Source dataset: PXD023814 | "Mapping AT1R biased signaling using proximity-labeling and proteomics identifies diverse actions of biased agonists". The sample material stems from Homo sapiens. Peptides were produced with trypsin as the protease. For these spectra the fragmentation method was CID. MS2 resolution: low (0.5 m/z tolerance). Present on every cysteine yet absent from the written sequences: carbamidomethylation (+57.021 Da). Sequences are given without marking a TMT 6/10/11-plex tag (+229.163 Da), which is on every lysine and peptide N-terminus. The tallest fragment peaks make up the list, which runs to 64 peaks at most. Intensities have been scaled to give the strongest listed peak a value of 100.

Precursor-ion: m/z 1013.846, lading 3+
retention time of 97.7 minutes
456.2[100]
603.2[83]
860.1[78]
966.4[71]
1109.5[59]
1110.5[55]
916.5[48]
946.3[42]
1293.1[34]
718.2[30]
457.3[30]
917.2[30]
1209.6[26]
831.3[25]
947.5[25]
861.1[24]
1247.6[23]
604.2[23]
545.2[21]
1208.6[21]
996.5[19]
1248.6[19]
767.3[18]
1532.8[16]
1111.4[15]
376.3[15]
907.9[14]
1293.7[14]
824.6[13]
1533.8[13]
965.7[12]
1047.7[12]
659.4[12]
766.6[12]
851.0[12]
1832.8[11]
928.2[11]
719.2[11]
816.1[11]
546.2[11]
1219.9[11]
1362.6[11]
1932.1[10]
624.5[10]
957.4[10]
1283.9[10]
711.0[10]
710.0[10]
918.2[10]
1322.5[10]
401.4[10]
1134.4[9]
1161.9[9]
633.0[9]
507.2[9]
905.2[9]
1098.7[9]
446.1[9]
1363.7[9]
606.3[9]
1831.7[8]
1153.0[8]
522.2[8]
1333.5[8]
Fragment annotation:
* 446.1 = b2
* 456.2 = y4
* 457.3 = y4 isotope
* 545.2 = b3
* 603.2 = y5
* 604.2 = y5 isotope
* 659.4 = b4
* 718.2 = y6
* 719.2 = y6 isotope
* 767.3 = b12++
* 824.6 = b13++
* 831.3 = y7
* 851.0 = b14-H2O++
* 860.1 = b14++
* 916.5 = b15++
* 946.3 = y8
* 947.5 = y8 isotope
* 966.4 = b16++
* 1047.7 = b17++
* 1109.5 = y9
* 1134.4 = b8
* 1161.9 = b19++
* 1208.6 = y10
* 1247.6 = b9
* 1248.6 = b9 isotope
* 1293.1 = b21++
* 1362.6 = b10
* 1363.7 = b10 isotope
* 1532.8 = b12
* 1533.8 = b12 isotope
* 1831.7 = b15
* 1832.8 = b15 isotope
Possible peptides:
  SEVNSDCLLDGLDALVYDLDFPALR - 99%
PTMs: only the fixed ones
Formula: C131[13C]4H212N31[15N]O45S
Monoisotopic mass: 3038.5110 Da
Intensity explained: 67%
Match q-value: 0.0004
Neutral mass: 3038.516 Da
Order taken from the database: S1-E2, S5-L8, G11-L12, P22-R25